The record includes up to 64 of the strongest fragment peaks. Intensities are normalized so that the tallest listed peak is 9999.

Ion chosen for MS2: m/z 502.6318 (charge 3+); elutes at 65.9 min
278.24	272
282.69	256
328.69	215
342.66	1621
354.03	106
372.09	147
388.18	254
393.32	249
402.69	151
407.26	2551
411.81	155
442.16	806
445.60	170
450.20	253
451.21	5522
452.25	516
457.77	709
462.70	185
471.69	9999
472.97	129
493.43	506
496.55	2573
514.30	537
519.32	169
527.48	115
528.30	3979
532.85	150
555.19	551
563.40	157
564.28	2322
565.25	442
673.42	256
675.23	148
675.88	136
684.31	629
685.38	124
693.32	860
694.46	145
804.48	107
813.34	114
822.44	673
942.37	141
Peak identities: 451.21 (y1 +K[+304.2071]), 564.28 (y2 +I), 282.69 (y2++), 693.32 (y3 +E), 822.44 (y4 +E), 442.16 (b1 +[+304.2071]-H), 555.19 (b2 +L), 278.24 (b2++), 684.31 (b3 +E), 342.66 (b3++), 813.34 (b4 +E), 407.26 (b4++), 942.37 (b5 +E), 471.69 (b5++), 528.30 (b6++ +I), 496.55 (p-H2O+++), 452.25 (y1 iso1), 565.25 (y2 iso1), 685.38 (b3 iso1), 694.46 (y3 iso1)
Peptide: [+304.2071]-HLEEEIK[+304.2071] [low, 50%]; alternatively [+304.2071]-HLEEELK[+304.2071] [low, 50%]
I/L variants: identical fragment masses.
Observed mass: 1504.874 Da

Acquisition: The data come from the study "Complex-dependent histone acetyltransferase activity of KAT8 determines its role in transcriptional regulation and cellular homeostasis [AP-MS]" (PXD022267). In terms of species, the sample is from Homo sapiens. Sample details: strain: THP-1; material: cells, anti-FLAG immunoprecipitate; treatment: anti-FLAG pull-down; mixed bait: parental, FLAG-KANSL2, FLAG-KANSL3, FLAG-KAT8. The proteins had been digested by trypsin. Which instrument and fragmentation? Orbitrap Fusion Lumos and CID. The fragment scans are low resolution (about ±0.5 m/z).